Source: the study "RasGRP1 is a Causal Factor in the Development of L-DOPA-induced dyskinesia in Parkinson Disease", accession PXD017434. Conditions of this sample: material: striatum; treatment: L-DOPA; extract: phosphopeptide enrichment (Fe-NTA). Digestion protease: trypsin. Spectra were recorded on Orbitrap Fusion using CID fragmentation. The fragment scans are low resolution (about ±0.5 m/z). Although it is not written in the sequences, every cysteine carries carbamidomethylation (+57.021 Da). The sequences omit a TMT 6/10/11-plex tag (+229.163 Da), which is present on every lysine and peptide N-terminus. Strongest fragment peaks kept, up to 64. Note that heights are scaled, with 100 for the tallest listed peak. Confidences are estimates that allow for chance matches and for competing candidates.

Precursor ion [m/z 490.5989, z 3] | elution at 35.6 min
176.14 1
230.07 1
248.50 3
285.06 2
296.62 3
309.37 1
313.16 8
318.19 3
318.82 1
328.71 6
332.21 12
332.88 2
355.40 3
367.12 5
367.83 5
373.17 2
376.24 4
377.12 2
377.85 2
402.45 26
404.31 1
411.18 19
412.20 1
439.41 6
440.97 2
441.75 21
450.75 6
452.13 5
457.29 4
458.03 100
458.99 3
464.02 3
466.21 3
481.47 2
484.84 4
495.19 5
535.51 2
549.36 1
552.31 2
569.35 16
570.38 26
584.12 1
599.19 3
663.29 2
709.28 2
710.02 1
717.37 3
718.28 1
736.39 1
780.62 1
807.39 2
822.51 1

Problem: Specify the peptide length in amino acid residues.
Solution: Number of residues: 11.

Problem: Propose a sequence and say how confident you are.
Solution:
#1 HQPAAS(+79.97)PVVVR - confident

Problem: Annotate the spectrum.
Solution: 296.62: b3^2+, 332.21: b4^2+, 367.12: b1, 367.83: b5^2+, 373.17: y3, 402.45: b6-H3PO4^2+, 450.75: b7-H3PO4^2+, 458.03: prec-H3PO4^3+, 495.19: b2, 569.35: y5

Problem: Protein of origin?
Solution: Myelin-associated oligodendrocyte basic protein (Mobp, Q9D2P8), residues 80 to 90.

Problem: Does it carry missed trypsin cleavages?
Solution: Zero missed sites.

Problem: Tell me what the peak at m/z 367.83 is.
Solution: The peak at m/z 367.83 comes from b5^2+, that is, the first 5 residues (HQPAA), charge 2+.

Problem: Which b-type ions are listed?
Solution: b1, b2, b3, b4 and b5.